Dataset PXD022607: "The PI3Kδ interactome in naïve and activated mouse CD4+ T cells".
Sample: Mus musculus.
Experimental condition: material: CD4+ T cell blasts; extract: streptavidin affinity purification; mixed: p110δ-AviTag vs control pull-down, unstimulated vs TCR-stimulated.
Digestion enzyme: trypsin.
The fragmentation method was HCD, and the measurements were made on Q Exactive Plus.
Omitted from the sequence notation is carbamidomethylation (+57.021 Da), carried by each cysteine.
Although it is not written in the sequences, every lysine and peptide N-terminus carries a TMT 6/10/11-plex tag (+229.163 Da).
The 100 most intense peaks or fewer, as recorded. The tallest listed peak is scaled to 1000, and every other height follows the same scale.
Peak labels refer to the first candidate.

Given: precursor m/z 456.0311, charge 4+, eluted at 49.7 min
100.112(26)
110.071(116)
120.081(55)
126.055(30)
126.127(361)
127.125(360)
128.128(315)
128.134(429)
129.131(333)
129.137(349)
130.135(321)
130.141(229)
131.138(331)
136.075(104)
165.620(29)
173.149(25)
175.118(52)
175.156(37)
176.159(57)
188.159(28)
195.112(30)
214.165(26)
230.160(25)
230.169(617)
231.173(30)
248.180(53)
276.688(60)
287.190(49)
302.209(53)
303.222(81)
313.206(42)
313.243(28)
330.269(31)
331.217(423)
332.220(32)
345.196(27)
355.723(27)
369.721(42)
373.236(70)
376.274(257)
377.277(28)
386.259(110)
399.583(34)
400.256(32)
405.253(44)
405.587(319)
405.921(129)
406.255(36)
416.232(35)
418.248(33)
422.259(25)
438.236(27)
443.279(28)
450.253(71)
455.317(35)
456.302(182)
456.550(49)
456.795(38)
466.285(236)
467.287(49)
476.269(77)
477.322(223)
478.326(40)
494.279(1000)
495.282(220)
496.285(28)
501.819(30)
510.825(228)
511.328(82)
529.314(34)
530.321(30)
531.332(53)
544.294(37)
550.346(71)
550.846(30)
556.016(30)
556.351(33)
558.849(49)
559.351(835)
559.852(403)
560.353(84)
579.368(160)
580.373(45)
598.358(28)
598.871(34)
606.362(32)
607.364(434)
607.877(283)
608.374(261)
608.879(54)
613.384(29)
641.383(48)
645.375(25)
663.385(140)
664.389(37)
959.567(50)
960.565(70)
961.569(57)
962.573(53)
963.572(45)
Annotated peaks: 376.274 is y1 +K, 477.322 is y2 +T, 606.362 is y3 +E, 663.385 is y4 +G, 510.825 is y5++ +K, 559.351 is y6++ +P, 373.236 is y6+++, 607.877 is y7++ +P, 405.587 is y7+++, 443.279 is y8+++ +I, 331.217 is b1 +T, 494.279 is b2 +Y, 607.364 is b3 +I, 230.160 is y2-H2O++, 645.375 is y4-H2O, 501.819 is y5-H2O++, 550.346 is y6-H2O++, 598.871 is y7-H2O++, 476.269 is b2-H2O, 303.222 is a1, 466.285 is a2, 579.368 is a3, 195.112 is int PP, 455.317 is int PK, 641.383 is int PKGE, 136.075 is immonium Y, 230.169 is intact tag, 126.127 is reporter, 127.125 is reporter, 128.128 is reporter, 128.134 is reporter, 129.131 is reporter, 129.137 is reporter, 130.135 is reporter, 130.141 is reporter, 131.138 is reporter, 231.173 is intact tag M+1, 332.220 is b1 M+1, 377.277 is y1 M+1, 405.921 is y7+++ M+1, 406.255 is y7+++ M+2, 467.287 is a2 M+1, 478.326 is y2 M+1, 495.282 is b2 M+1, 496.285 is b2 M+2, 511.328 is y5++ M+1, 550.846 is y6-H2O++ M+1, 559.852 is y6++ M+1, 560.353 is y6++ M+2, 580.373 is a3 M+1, 608.374 is y7++ M+1, 608.879 is y7++ M+2, 664.389 is y4 M+1
Proposed peptides:
- TYIPPKGETK, high
Mass error: -3.5 ppm; Matched intensity: 83%; Backbone bonds with an ion: 9 of 9; Source protein: High mobility group protein B1 (Hmgb1, P63158); Location: 77-86; Species: Mus musculus; Measured neutral mass: 1820.095 Da